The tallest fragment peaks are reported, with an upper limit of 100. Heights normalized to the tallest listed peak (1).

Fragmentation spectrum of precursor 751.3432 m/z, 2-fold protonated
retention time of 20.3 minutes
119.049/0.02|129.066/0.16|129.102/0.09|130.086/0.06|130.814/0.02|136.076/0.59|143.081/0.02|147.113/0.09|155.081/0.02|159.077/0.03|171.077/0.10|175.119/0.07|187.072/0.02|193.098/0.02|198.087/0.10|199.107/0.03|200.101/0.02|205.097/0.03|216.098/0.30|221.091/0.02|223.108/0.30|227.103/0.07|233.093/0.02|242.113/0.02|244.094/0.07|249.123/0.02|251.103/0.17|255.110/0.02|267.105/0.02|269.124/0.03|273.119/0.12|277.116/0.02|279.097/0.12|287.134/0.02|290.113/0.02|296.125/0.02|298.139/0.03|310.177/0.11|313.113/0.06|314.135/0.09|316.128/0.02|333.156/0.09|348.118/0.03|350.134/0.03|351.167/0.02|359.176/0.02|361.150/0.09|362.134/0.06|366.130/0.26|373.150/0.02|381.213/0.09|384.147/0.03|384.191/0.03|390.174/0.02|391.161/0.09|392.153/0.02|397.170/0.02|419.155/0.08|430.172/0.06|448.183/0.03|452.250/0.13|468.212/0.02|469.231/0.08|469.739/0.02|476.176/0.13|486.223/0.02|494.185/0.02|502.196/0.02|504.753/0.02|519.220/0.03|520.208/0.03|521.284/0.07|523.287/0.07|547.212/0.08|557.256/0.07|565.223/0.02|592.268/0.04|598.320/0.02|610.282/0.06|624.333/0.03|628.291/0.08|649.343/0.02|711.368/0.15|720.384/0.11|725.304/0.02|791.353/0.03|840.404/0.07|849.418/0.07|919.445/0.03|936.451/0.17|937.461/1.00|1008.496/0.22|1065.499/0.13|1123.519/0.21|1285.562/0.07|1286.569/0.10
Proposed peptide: GASYDAPESTAAAYK - confident
Mods: none
Theoretical neutral mass: 1500.6733 Da
Mass error: -0.9 ppm
Cleavages seen: 13 of 14
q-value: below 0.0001
Precursor neutral mass: 1500.672 Da
Fragment matches: b2 (129.07), y1-H2O (129.10), y1-NH3 (130.09), Y immonium (136.08), internal AA (143.08), y1 (147.11), internal AS (159.08), internal DA (187.07), b3-H2O (198.09), internal PE-CO (199.11), b3 (216.10), internal SY-CO (223.11), internal PE (227.10), internal SY-H2O (233.09), internal SY (251.10), internal YD (279.10), internal PES-H2O (296.13), internal APE (298.14), y2 (310.18), internal PES (314.14), internal SYD-H2O (348.12), internal YDA (350.13), b4-H2O (361.15), internal SYD (366.13), y3 (381.21), y4 (452.25), y9++ (469.23), b5-H2O (476.18), b5 (494.19), y10++ (504.75), y5 (523.29), b6-H2O (547.21), internal PESTAA (557.26), b6 (565.22), y6 (624.33), y7 (711.37), y8 (840.40), y9-H2O (919.45), y9 (937.46), y10 (1008.50), y11 (1123.52)

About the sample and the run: Digestion of the proteins employed trypsin. MS/MS acquired on Q Exactive.